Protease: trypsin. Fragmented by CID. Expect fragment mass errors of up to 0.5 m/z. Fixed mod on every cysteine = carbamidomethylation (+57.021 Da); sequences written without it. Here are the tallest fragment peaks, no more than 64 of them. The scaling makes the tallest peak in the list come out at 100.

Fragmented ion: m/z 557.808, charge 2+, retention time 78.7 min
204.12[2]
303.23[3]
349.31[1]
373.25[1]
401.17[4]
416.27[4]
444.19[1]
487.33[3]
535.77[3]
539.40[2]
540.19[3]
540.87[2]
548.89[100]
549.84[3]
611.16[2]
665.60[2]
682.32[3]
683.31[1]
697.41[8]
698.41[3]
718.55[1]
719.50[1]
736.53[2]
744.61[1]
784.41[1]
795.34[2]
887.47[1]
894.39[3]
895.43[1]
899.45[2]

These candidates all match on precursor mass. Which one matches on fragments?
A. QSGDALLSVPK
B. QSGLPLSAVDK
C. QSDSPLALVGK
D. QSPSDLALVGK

Option C: QSDSPLALVGK. Matched b and y ion counts: 1 for A, 2 for B, 8 for C and 5 for D.

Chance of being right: 99%
Explained peaks: 204.12 = y2, 303.23 = y3, 401.17 = b4-NH3, 416.27 = y4, 487.33 = y5, 548.89 = p-H2O 2+, 611.16 = b6-NH3, 682.32 = b7-NH3, 683.31 = b7-NH3 iso1, 697.41 = y7, 698.41 = y7 iso1, 795.34 = b8-NH3, 894.39 = b9-NH3, 895.43 = b9-NH3 iso1